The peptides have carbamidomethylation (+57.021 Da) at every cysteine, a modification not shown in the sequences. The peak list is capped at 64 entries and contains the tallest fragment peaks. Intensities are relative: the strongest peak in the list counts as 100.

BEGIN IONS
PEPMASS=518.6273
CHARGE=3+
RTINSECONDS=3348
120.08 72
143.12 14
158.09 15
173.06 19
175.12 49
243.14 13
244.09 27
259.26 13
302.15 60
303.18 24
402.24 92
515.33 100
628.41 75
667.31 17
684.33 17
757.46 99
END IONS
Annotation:
- 175.12: y1 +R
- 303.18: y2 +Q
- 402.24: y3 +V
- 515.33: y4 +I
- 628.41: y5 +L
- 757.46: y6 +E
- 173.06: b2 +DG
- 244.09: b3 +A
- 684.33: b7
- 158.09: y1-NH3
- 667.31: b7-NH3
- 243.14: IE internal
Assignment: DGALQQAIELIVQR
Chance of being right: 0.99
Other possibilities: n/a
Mods: none
Molecular formula: C67H116N20O22
Calculated mass: 1552.8573 Da
Mass error: +1.8 ppm
Share of listed intensity explained: 77%
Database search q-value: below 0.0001
Source protein: Pyruvate kinase (BW685_10745, A0A103R2B9)
Residues: 430-443
Neutral mass: 1552.860 Da

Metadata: The sample comes from Burkholderia sp. H5.7(2011). Recorded for this sample: strain: SRS-46; genome: SAMN08567954; material: cells; treatment: untreated (no uranium); dose: 0 µM uranium; time: 1 day; medium: 4 M medium with 0.04% yeast extract. Digested with trypsin. Spectra were acquired on Q Exactive.